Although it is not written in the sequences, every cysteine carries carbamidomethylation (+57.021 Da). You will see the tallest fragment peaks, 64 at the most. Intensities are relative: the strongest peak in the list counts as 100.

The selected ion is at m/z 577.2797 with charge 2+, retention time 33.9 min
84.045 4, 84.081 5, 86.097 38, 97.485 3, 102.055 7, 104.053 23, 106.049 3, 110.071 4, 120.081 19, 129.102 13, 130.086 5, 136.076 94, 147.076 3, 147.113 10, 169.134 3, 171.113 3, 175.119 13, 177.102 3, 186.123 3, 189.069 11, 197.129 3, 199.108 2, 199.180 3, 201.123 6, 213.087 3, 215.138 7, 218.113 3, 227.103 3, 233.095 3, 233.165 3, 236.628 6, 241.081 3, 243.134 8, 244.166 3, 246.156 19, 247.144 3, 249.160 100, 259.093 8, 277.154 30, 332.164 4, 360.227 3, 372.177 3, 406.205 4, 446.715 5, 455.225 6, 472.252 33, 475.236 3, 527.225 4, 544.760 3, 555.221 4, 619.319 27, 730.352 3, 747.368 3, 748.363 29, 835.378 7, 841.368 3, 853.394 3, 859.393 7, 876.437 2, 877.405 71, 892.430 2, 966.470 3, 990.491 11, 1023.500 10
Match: YLEEFPEAR
Assignment confidence: secure
Chemical formula: C53H76N12O17 | Precursor mass error: -0.3 ppm | Matched intensity: 75% | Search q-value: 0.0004 | Source protein: Hcy-binding domain-containing protein (PSYICH_LOCUS9505, A0A9P0CUK6) | Location: 126-134 | Taxon: Psylliodes chrysocephalus | Measured neutral mass: 1152.545 Da
Peak assignments: 84.045 Imm-E-H2O | 86.097 Imm-L/I | 102.055 Imm-E | 120.081 Imm-F | 136.076 Imm-Y | 175.119 y1 | 199.108 int(PE-CO) | 215.138 int(LE-CO) | 227.103 int(PE) | 236.628 y4^2 | 241.081 int(EE-H2O) | 243.134 int(LE) | 246.156 y2 | 249.160 a2 | 259.093 int(EE) | 277.154 b2 | 372.177 int(LEE) | 455.225 y4-NH3 | 472.252 y4 | 619.319 y5 | 730.352 y6-H2O | 748.363 y6 | 859.393 y7-H2O | 877.405 y7 | 990.491 y8

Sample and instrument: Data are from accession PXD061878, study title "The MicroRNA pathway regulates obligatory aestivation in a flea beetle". Species sampled: Psylliodes chrysocephalus. Recorded for this sample: material: whole body, adult females (pool of 4). Enzyme: trypsin. Spectra from Q Exactive, fragmentation method HCD.